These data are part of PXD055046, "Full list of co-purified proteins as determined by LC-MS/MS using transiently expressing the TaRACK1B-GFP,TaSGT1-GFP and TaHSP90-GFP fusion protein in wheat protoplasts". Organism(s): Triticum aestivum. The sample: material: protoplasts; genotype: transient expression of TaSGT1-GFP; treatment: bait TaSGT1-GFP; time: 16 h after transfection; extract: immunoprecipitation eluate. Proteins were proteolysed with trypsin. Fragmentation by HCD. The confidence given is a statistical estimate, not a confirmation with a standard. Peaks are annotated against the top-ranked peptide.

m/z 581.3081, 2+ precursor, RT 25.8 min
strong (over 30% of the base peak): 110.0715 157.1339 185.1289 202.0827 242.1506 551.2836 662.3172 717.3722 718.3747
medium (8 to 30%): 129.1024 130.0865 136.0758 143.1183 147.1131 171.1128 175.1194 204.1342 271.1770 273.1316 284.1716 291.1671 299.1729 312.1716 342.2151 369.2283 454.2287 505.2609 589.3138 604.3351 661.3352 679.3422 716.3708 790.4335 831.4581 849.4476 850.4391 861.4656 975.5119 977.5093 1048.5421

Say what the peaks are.
147.11 y1 +K | 505.26 y5 | 604.34 y6 +V | 790.43 y8 +SV | 861.47 y9 +A | 202.08 b2 +SN | 129.10 y1-H2O | 130.09 y1-NH3

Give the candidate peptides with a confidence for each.
SNVASVVTAADK
Assignment confidence: very high
Other contenders: none in contention
Further peaks fit a co-eluting peptide: LAGAGIQPYSGK/2 at m/z 581.32, with 185.13 b2 | 204.13 y2 | 242.15 b3 | 291.17 y3 | 454.23 y4 | 551.28 y5 | 679.34 y6 | 849.45 y8 | 977.51 y10 | 1048.54 y11